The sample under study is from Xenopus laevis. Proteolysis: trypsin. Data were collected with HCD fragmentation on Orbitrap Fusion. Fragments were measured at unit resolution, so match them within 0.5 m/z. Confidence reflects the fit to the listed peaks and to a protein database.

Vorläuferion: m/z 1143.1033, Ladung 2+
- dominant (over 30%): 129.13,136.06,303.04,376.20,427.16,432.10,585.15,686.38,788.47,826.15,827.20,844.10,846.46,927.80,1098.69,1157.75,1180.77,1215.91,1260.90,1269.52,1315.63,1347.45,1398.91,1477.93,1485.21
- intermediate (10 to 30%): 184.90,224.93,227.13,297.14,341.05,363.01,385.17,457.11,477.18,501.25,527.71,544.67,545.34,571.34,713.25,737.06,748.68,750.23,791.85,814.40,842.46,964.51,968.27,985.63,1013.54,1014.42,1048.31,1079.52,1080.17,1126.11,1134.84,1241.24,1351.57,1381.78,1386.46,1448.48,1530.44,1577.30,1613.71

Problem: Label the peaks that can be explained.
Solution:
y3	363.01
y6	686.38
y7	814.40
y10	1157.75
y12	1398.91
b2	303.04
b3	432.10
b4	545.34
b6	788.47
y1-H2O	129.13
y5-H2O	571.34
y12-NH3	1381.78
y8 or y16++	927.80

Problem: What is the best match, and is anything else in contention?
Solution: [Acetyl]-MEELQDVQLTEIKPLLTDK, almost certain